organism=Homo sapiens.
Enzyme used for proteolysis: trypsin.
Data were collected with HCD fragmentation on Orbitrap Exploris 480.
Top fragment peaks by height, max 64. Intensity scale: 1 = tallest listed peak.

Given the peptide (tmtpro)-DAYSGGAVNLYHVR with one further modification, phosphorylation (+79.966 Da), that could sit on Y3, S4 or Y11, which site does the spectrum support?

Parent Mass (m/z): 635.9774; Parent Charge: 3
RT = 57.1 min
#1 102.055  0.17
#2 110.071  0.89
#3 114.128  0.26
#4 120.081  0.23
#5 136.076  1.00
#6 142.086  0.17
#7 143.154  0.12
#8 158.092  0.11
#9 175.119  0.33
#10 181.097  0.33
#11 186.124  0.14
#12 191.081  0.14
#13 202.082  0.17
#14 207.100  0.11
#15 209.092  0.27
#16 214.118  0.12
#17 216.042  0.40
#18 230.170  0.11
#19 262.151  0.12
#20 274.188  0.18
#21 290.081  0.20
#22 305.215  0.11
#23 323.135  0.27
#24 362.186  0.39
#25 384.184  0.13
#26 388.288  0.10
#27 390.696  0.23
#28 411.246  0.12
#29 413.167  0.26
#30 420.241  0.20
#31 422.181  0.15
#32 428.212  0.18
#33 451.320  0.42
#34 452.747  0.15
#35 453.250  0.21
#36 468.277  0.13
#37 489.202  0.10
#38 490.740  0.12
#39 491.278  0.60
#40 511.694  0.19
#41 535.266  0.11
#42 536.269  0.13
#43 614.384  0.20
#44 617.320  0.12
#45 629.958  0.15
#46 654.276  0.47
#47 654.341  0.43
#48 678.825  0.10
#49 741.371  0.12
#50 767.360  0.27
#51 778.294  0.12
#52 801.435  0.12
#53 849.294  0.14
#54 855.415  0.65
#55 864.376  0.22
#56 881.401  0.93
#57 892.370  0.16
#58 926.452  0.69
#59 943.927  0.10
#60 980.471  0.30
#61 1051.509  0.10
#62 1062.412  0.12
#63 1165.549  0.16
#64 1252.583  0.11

Supporting ion data: b6 at 855.415, y6 at 881.401 and b7 at 926.452. Fit: Y11, not S4. Looking at b6 at 855.415, y6 at 881.401 and b7 at 926.452, the match is with Y11, not with Y3. Site = Y11; peptide = (tmtpro)-DAYSGGAVNLY(ph)HVR.

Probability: 99%
Peak assignments: 136.076 [Imm-Y]; 881.401 [y6]; 110.071 [Imm-H]; 926.452 [b7]; 855.415 [b6]; 491.278 [b2]; 654.276 [y4]; 654.341 [b3]; 216.042 [Imm-Y(ph)]; 175.119 [y1]; 980.471 [y7]; 767.360 [y5]; 864.376 [y6-NH3]; 420.241 [b1]; 274.188 [y2]; 202.082 [internal-SGG]; 1165.549 [y10]; 186.124 [internal-VN-CO]; 384.184 [y5 2+]; 214.118 [internal-VN]; 411.246 [y3]; 490.740 [y7 2+]; 741.371 [b4]; 1252.583 [y11]; 305.215 [intact tag]; 158.092 [y1-NH3]; 1051.509 [y8]